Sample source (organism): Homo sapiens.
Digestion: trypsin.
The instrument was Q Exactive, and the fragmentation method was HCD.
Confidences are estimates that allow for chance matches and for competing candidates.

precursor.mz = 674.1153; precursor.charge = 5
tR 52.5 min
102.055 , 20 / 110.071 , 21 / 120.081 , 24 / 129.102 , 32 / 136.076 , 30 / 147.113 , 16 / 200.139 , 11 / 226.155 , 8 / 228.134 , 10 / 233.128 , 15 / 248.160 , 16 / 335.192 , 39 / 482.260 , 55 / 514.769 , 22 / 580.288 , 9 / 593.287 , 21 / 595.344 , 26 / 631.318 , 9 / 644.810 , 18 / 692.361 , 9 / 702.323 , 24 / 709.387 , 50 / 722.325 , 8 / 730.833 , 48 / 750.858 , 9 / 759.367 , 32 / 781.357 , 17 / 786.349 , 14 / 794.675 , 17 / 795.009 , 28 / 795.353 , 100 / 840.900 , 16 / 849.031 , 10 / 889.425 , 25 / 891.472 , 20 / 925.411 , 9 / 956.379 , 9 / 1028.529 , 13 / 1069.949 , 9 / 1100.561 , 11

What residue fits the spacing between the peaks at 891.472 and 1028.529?
Taking the difference yields 137.057, in agreement with histidine (H), residue mass 137.059.

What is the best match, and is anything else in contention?
KPFGNSLFHMEDGEPYC[+57.0215]EKDYINLFSTK (very strong)

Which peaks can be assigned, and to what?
[(102.055, "imm. E"), (110.071, "imm. H"), (120.081, "imm. F"), (129.102, "y1-H2O"), (136.076, "imm. Y"), (147.113, "y1"), (200.139, "int. IN-CO"), (226.155, "b2"), (228.134, "int. IN"), (248.160, "y2"), (335.192, "y3"), (482.260, "y4"), (514.769, "b9²⁺"), (580.288, "b10²⁺"), (593.287, "y14³⁺"), (595.344, "y5"), (631.318, "b6"), (644.810, "b11²⁺"), (692.361, "y6-NH3"), (702.323, "b12²⁺"), (709.387, "y6"), (722.325, "b13-NH3²⁺"), (730.833, "b13²⁺"), (750.858, "y12-NH3²⁺"), (759.367, "y12²⁺"), (786.349, "b14-H2O²⁺"), (794.675, "b20³⁺"), (795.009, "b20³⁺ isotope"), (795.353, "b14²⁺"), (840.900, "y13²⁺"), (849.031, "b21³⁺"), (889.425, "y14²⁺"), (891.472, "b8"), (925.411, "b16²⁺"), (1028.529, "b9"), (1069.949, "b18²⁺"), (1100.561, "y9")]